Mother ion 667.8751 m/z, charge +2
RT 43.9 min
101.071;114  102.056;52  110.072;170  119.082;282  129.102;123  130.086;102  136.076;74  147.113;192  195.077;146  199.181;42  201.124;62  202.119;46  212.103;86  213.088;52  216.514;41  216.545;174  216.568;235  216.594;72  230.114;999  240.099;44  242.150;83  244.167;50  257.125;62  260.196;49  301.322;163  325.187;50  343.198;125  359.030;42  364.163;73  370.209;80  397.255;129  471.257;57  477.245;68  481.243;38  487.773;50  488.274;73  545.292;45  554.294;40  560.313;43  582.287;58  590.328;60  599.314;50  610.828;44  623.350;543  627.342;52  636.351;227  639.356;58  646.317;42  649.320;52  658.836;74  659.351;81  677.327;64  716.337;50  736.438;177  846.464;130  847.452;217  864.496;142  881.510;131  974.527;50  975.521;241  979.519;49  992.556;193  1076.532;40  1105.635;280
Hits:
#1 TQIQQLPEHIK: secure, 99%
Modified residues: none; Chemical formula: C59H99N17O18; Monoisotopic mass: 1333.7354 Da; Share of listed intensity explained: 59%; Protein's organism: Mus musculus; Observed mass: 1333.736 Da; Order not fixed by the main ion series: T1-Q2, P7-E8
Peak annotations:
ion	m/z
y1	147.113
y2	260.196
y3	397.255
y5	623.350
y6	736.438
y7	864.496
y8	992.556
y9	1105.635
b2	230.114
b3	343.198
b4	471.257
b5	599.314
y1-18	129.102
y1-17	130.086
y8-17	975.521
y8-18(2+)	487.773
b2-18	212.103
b2-17	213.088
b3-18	325.187
b5-17	582.287
a2	202.119
int. QI	242.150
int. QQ	257.125
int. PEH	364.163
int. QIQ	370.209
int. LPEH	477.245
imm(Q)	101.071
imm(E)	102.056
imm(H)	110.072

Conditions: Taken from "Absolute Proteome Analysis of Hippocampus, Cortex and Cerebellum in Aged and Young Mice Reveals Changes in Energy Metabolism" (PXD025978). Biological source: Mus musculus. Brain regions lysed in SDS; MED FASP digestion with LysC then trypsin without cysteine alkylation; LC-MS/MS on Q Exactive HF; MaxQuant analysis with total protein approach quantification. Experimental condition: strain: C57BL/10J; extract: SDS lysate, MED FASP LysC and trypsin digest. Protease: trypsin. Measured on Q Exactive HF (HCD).